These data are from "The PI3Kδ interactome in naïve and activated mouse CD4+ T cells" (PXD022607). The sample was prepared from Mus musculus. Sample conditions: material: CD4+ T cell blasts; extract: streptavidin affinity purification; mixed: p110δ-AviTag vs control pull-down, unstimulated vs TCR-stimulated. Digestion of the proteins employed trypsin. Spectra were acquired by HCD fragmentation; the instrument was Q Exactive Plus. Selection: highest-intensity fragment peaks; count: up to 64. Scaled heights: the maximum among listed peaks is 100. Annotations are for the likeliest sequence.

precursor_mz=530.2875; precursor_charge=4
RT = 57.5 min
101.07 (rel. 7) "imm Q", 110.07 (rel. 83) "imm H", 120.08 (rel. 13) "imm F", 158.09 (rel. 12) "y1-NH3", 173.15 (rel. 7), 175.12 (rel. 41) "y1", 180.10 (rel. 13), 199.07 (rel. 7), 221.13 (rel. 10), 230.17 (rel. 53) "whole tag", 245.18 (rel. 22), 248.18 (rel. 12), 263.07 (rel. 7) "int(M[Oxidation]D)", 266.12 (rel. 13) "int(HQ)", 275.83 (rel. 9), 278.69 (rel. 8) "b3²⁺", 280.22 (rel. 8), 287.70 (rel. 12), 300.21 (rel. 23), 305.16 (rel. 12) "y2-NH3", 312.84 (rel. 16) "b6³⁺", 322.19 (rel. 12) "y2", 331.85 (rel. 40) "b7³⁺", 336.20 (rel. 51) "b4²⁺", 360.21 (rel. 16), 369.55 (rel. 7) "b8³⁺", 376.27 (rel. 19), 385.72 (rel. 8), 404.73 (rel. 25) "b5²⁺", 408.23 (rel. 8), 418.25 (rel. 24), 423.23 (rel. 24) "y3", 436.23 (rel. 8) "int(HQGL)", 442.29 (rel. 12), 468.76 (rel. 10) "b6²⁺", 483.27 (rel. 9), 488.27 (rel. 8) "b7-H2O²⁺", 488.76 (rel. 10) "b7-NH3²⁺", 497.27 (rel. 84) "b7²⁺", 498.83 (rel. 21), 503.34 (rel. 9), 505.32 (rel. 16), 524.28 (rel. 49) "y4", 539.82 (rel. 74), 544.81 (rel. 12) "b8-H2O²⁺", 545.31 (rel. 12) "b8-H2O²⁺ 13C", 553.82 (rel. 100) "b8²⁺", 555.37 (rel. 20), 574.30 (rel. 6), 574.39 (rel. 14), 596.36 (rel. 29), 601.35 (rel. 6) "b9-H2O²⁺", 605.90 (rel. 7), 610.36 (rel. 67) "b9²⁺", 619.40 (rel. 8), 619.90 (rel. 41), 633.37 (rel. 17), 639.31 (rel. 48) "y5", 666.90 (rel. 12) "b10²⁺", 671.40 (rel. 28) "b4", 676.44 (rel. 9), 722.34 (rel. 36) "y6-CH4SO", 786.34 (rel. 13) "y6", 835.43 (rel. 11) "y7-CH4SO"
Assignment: [TMT6plex]-AVRN[Deamidated]HQGLLLM[Oxidation]DTTFR
Estimated confidence: confident
Modifications: a TMT 6/10/11-plex tag on the N-terminus, deamidation on N4 and oxidation on M11
Formula: C89[13C]4H153N26[15N]O27S
Monoisotopic mass: 2117.1254 Da
Explained intensity: 66%
Bond coverage: 13 of 15
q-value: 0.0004
Order not shown by the fragments: A1-R3